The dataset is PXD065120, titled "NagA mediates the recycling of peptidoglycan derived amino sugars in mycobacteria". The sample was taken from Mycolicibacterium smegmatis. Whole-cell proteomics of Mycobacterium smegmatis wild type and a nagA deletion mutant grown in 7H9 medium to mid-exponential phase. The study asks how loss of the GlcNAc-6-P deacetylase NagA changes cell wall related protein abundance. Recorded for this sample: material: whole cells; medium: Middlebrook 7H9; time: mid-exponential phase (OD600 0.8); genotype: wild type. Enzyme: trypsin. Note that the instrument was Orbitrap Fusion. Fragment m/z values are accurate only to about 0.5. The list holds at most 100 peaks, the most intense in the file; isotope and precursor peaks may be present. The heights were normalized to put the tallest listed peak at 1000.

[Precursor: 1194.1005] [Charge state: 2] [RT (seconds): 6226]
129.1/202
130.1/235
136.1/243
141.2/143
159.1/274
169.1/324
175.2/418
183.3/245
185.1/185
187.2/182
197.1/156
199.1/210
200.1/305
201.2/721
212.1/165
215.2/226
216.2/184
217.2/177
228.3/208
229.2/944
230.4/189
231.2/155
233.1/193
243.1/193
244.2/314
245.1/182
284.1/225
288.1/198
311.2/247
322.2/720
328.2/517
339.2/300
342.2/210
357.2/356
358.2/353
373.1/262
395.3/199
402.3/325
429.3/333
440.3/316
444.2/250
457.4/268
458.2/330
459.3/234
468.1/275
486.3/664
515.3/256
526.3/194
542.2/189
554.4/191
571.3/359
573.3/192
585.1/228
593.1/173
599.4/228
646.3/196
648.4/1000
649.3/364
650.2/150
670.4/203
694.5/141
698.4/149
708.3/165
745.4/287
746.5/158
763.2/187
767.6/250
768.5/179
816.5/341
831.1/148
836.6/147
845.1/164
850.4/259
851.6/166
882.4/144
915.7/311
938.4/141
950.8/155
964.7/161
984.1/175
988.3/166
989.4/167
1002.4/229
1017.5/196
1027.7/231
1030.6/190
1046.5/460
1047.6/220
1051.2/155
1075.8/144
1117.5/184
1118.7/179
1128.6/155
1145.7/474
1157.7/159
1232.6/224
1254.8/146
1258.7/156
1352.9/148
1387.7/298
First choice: LGADEIVNSTEIDDVATEIVQR
Certainty: confident
Modified residues: none; Molecular formula: C100H167N27O40; Matched intensity: 21%; Bond coverage: 13 of 21; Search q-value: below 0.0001; Organism: Mycolicibacterium smegmatis; Observed mass: 2386.186 Da; Order taken from the database: L1-D4, N8-T10, A16-E18, V20-Q21
Fragment assignments: 175.2 (y1 +R) | 402.3 (y3 +VQ) | 515.3 (y4 +I) | 816.5 (y7 +ATE) | 915.7 (y8 +V) | 1030.6 (y9 +D) | 1145.7 (y10 +D) | 1258.7 (y11 +I) | 1387.7 (y12 +E) | 694.5 (y12(2+)) | 357.2 (b4) | 486.3 (b5 +E) | 599.4 (b6 +I) | 698.4 (b7 +V) | 339.2 (b4-18) | 882.4 (b9-17) | 670.4 (a7) | 745.4 (y6 or y13(2+)) | 1128.6 (y10-17 or y21-18(2+))